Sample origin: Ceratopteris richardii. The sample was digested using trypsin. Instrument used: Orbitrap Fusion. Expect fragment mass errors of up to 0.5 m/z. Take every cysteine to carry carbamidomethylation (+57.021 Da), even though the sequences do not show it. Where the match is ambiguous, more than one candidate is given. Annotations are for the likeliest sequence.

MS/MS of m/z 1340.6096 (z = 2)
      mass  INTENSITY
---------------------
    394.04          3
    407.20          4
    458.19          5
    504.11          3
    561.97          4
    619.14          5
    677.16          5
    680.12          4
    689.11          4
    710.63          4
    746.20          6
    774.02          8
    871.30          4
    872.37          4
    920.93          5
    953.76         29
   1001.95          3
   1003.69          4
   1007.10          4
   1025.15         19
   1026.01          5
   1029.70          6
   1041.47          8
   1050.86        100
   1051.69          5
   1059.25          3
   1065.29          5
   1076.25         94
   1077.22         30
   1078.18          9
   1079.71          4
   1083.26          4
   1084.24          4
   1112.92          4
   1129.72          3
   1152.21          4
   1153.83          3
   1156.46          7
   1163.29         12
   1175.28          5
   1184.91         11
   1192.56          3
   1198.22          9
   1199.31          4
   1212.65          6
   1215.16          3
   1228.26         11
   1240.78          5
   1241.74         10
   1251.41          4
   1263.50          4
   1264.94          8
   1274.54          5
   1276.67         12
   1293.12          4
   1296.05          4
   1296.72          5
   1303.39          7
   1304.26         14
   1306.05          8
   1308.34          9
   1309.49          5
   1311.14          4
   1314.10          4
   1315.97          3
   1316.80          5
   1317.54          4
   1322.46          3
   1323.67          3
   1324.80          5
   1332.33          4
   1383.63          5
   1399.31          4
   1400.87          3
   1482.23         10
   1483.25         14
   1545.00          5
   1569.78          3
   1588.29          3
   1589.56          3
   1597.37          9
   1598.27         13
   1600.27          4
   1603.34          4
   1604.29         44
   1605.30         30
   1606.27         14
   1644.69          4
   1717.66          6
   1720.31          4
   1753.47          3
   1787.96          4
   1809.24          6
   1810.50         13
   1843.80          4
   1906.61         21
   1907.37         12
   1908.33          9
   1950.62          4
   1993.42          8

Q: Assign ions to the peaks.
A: b7-H2O 561.97, y5 619.14, b8 677.16, y6-NH3 689.11, a9 746.20, b9 774.02, b10 871.30, y16++ 953.76, y18++ 1050.86, y9-NH3 1059.25, b12-H2O 1065.29, y9 1076.25, y9 isotope 1077.22, b12 1083.26, y21++ 1184.91, b13 1198.22, b13 isotope 1199.31, y22++ 1228.26, b14-H2O 1308.34, b14-H2O isotope 1309.49, y12 1482.23, y13 1597.37, b16 1604.29, b16 isotope 1605.30, y16 1906.61

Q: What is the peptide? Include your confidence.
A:
#1 GPASGPLPPPPDDQYDPSWSMNQAR, almost certain

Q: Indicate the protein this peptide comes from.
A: Monocopper oxidase-like protein SKU5 (KP509_02G106600, A0A8T2VHH8), residues 313 to 337.